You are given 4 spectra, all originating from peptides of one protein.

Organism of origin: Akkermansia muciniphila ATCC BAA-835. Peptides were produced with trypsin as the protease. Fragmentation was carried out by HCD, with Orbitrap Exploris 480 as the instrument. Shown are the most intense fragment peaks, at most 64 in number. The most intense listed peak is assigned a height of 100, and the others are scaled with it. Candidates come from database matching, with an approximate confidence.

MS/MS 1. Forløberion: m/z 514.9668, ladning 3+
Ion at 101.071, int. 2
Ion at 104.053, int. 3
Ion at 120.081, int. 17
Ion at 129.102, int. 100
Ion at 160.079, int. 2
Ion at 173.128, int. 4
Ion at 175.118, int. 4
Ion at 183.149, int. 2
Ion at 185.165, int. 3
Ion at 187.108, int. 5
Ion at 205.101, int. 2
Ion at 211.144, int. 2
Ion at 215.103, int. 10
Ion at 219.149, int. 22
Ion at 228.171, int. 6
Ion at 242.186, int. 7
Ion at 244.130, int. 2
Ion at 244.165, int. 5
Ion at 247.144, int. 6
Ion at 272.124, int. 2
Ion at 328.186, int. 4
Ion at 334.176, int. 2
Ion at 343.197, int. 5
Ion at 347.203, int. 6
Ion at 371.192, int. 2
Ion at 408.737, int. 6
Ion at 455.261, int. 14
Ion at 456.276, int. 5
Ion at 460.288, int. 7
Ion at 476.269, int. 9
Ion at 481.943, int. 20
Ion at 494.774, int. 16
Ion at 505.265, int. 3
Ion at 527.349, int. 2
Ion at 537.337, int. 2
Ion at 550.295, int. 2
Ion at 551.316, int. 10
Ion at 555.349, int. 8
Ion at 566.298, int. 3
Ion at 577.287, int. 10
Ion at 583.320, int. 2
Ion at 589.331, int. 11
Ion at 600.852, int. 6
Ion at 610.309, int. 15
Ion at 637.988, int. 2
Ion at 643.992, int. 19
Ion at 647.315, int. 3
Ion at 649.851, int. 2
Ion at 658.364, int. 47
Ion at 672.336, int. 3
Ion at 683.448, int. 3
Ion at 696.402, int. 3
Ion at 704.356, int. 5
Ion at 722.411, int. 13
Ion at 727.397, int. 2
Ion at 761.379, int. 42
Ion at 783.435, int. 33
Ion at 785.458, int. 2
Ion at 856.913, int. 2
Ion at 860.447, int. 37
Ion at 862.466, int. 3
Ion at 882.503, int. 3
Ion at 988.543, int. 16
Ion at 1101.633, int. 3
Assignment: VKDVIKVGDEITAR
Conf.: 99%
Peak assignments: 175.118 -> y1 | 187.108 -> internal-DV-28 | 211.144 -> b2-17 | 215.103 -> internal-DV | 228.171 -> b2 | 242.186 -> internal-IK | 244.130 -> internal-KD | 272.124 -> internal-VGD | 328.186 -> internal-DVI | 343.197 -> b3 | 347.203 -> y3 | 460.288 -> y4 | 481.943 -> y13^3 | 494.774 -> y9^2 | 537.337 -> b5-18 | 551.316 -> y10^2 | 555.349 -> b5 | 589.331 -> y5 | 600.852 -> y11^2 | 649.851 -> y12-17^2 | 658.364 -> y12^2 | 683.448 -> b6 | 704.356 -> y6 | 722.411 -> y13^2 | 761.379 -> y7 | 860.447 -> y8 | 988.543 -> y9 | 1101.633 -> y10
Likely interfering peptide: FVSLQPNPK, charge 2, m/z 515.29; its peaks: 244.165 -> y2 | 247.144 -> b2 | 334.176 -> b3 | 455.261 -> y4 | 583.320 -> y5 | 696.402 -> y6 | 783.435 -> y7 | 882.503 -> y8

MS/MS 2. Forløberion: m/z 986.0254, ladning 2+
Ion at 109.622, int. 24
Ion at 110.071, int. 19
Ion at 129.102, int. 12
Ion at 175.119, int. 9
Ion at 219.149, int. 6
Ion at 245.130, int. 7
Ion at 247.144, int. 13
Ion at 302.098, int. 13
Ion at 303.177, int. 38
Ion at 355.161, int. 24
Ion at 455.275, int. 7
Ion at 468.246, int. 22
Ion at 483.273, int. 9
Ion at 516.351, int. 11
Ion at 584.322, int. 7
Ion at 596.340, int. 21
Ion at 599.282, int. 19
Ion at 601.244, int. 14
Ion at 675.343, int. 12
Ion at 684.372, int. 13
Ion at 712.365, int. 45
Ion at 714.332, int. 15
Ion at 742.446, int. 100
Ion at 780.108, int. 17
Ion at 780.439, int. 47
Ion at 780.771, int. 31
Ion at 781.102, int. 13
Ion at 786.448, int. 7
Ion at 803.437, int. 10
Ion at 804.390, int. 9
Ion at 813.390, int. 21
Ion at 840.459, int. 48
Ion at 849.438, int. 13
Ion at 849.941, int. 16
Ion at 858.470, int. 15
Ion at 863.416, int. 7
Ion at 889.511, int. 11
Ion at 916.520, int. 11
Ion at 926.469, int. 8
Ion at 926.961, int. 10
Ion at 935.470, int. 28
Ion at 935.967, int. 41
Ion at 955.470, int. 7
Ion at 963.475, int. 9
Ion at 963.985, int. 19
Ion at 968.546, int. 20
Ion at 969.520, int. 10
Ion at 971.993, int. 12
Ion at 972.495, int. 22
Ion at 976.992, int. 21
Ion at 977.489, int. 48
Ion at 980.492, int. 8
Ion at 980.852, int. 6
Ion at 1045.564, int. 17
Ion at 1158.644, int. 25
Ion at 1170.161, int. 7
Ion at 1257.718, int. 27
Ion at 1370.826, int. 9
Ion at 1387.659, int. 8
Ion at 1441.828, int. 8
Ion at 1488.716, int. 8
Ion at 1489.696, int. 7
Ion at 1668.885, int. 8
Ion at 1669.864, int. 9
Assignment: GDEVEAIVLEIKKEDQR
Conf.: 99%
Peak assignments: 175.119 -> y1 | 302.098 -> b3 | 303.177 -> y2 | 601.244 -> b6 | 675.343 -> y5 | 714.332 -> b7 | 803.437 -> y6 | 813.390 -> b8 | 916.520 -> y7 | 926.469 -> b9 | 1045.564 -> y8 | 1158.644 -> y9 | 1257.718 -> y10 | 1441.828 -> y12 | 1668.885 -> b15

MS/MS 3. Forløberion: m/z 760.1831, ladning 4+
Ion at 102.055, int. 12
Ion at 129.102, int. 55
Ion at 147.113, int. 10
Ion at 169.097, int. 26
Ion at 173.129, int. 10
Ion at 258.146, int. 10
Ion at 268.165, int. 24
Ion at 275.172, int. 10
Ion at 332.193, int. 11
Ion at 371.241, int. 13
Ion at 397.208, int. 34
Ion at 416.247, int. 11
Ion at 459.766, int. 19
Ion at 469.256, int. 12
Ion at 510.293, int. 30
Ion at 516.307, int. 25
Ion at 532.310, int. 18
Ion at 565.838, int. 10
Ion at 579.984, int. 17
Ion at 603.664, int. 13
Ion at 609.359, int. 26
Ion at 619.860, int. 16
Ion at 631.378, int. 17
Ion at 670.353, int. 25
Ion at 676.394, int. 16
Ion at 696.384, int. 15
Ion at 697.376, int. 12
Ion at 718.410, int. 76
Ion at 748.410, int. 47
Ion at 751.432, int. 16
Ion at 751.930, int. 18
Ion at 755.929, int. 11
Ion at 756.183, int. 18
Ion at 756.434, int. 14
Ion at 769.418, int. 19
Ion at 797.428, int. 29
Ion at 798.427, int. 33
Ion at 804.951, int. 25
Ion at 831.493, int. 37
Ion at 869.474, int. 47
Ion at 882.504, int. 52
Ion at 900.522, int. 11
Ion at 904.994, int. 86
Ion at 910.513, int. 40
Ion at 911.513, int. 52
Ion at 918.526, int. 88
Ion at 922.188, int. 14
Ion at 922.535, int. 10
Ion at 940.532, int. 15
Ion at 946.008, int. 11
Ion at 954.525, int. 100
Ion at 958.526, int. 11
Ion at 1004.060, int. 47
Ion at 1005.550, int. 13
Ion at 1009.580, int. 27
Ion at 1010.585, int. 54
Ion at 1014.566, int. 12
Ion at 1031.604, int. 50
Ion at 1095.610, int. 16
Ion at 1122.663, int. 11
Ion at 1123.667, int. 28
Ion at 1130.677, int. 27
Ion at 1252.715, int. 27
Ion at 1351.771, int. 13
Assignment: ITRPSDVLKLDQEIEAVVLSISVKEQK
Conf.: 99%
Peak assignments: 102.055 -> Imm-E | 129.102 -> y1-18 | 147.113 -> y1 | 258.146 -> y2-17 | 275.172 -> y2 | 371.241 -> b3 | 416.247 -> y7^2 | 459.766 -> y8^2 | 516.307 -> y9^2 | 532.310 -> y4 | 565.838 -> y10^2 | 579.984 -> b15^3 | 603.664 -> b16^3 | 619.860 -> b11^2 | 631.378 -> y5 | 670.353 -> b6 | 718.410 -> y6 | 748.410 -> b13^2 | 755.929 -> prec-17^4 | 756.183 -> prec-17^4 isotope | 756.434 -> prec-17^4 2nd isotope | 769.418 -> b7 | 804.951 -> b14^2 | 831.493 -> y7 | 869.474 -> b15^2 | 882.504 -> b8 | 904.994 -> b16^2 | 918.526 -> y8 | 946.008 -> b17-17^2 | 954.525 -> b17^2 | 1004.060 -> b18^2 | 1005.550 -> y18-18^2 | 1014.566 -> y18^2 | 1031.604 -> y9 | 1095.610 -> b20-17^2 | 1130.677 -> y10

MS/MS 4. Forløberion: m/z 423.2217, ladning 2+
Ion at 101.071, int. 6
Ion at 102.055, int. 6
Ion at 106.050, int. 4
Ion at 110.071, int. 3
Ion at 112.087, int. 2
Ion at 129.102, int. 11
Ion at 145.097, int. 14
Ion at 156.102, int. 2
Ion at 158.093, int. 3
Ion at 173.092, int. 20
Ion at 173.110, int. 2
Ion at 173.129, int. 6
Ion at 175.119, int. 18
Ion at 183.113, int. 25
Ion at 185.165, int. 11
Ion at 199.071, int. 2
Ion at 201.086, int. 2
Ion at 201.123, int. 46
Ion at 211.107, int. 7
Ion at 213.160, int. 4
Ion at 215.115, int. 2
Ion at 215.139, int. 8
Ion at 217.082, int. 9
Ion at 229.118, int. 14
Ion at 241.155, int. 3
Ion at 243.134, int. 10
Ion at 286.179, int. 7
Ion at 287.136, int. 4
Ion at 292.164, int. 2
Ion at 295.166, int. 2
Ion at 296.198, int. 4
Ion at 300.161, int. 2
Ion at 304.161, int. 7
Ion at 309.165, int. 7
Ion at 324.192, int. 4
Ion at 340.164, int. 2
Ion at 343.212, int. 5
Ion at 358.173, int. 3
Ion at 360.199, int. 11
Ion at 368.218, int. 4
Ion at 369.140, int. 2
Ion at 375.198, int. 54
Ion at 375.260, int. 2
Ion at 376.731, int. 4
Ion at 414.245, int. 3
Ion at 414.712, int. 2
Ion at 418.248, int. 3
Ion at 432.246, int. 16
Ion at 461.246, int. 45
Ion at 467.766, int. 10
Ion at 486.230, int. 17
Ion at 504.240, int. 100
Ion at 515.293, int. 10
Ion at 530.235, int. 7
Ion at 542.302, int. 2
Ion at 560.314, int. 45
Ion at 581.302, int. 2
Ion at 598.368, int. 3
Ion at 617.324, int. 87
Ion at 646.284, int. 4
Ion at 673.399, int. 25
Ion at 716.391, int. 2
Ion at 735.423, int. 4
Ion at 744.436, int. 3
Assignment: EVIEAER
Conf.: 99%
Peak assignments: 102.055 -> a1 | 112.087 -> Imm-R-17 | 158.093 -> y1-17 | 175.119 -> y1 | 185.165 -> internal-VI-28 | 201.086 -> internal-EA | 201.123 -> a2 | 211.107 -> b2-18 | 213.160 -> internal-VI | 215.139 -> internal-IE-28 | 229.118 -> b2 | 243.134 -> internal-IE | 287.136 -> y2-17 | 300.161 -> y5-18^2 | 304.161 -> y2 | 309.165 -> y5^2 | 324.192 -> b3-18 | 358.173 -> y3-17 | 375.198 -> y3 | 414.712 -> prec-17^2 | 486.230 -> y4-18 | 504.240 -> y4 | 617.324 -> y5 | 716.391 -> y6
Likely interfering peptide: TAIVTGAGR, charge 2, m/z 423.24; its peaks: 173.092 -> b2 | 360.199 -> y4 | 461.246 -> y5 | 560.314 -> y6 | 673.399 -> y7 | 744.436 -> y8

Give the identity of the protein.
30S ribosomal protein S1 (Amuc_0247, B2UME1).

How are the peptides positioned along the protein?
EVIEAER (166-172), ITRPSDVLKLDQEIEAVVLSISVKEQK (309-335), GDEVEAIVLEIKKEDQR (406-422), VKDVIKVGDEITAR (485-498).

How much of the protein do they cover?
They cover 65 of 562 residues (12%).